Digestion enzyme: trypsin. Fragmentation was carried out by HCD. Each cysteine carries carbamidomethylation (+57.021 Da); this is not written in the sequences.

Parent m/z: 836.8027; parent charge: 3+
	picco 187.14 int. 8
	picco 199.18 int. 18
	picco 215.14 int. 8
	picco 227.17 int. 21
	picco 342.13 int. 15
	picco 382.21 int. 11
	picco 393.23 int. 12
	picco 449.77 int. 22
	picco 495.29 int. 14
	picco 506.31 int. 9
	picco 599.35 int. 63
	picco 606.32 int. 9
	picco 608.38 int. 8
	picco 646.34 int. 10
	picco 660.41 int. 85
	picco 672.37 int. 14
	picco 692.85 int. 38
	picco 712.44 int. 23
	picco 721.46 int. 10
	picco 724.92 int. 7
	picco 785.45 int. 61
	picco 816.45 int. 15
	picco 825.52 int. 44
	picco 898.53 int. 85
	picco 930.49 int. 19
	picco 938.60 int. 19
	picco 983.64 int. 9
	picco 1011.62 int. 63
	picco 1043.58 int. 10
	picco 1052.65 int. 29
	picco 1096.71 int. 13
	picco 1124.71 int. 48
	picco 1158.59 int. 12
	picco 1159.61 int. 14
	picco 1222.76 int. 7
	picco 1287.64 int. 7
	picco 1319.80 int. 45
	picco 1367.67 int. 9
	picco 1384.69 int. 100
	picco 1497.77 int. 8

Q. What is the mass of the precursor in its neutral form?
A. Computed: 2507.386 Da. Method: (m/z − 1.00728) × 3.

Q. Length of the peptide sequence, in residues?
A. The peptide has 22 residues.

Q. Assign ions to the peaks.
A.
ion	m/z
int(LL-CO)	199.18
int(LL)	227.17
int(PED)	342.13
b7++	393.23
b8++	449.77
b9++	506.31
y5	646.34
b6	672.37
y12++	692.85
b7	785.45
y7	816.45
b8	898.53
y8	930.49
b9	1011.62
y9	1043.58
a10	1096.71
b10	1124.71
y10	1158.59
y10 isotope	1159.61
y11	1287.64
y12-NH3	1367.67
y12	1384.69
y13	1497.77

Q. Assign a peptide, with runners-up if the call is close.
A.
1) SRDLSLLILLPEDINGLEQLEK, very high, 99%

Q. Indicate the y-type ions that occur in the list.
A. y5, y7, y8, y9, y10, y11, y12 and y13.